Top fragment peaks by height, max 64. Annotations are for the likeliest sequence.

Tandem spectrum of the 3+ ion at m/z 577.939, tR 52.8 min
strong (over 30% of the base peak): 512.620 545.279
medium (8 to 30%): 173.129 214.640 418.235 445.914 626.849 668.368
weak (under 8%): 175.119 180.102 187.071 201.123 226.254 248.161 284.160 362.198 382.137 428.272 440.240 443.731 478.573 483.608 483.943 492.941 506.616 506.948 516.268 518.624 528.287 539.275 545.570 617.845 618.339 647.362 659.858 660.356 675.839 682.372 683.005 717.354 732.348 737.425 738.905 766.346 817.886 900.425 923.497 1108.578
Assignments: 175.119 = y1 +R, 428.272 = y3 +PR, 214.640 = y3++, 675.839 = y10++, 766.346 = y11++ +T(ph), 201.123 = b2 +SI, 382.137 = b3 +T(ph), 362.198 = y6-H3PO4++, 443.731 = y7-H3PO4++, 626.849 = y10-H3PO4++, 717.354 = y11-H3PO4++, 284.160 = b3-H3PO4, 173.129 = a2, 545.279 = precursor-H3PO4+++
Plausible peptides:
1. SIT(ph)PIRYPS(ph)EPRR (0.99)
Modifications: phosphorylation on T3 and phosphorylation on S9 | Theoretical neutral mass: 1730.7906 Da | Share of listed intensity explained: 51% | Cleavages seen: 4 of 12 | Stretches of unproven order: S1-I2, P4-E10, P11-R12

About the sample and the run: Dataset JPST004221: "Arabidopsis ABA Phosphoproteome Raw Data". Taxon: Arabidopsis thaliana. Experimental condition: strain: Col-0; genotype: wild type; material: shoot; treatment: abscisic acid (ABA); dose: 50 µM; time: 90 min; extract: phosphopeptide enrichment (HAMMOC). The digestion used trypsin. Acquisition details: instrument Q Exactive, fragmentation HCD.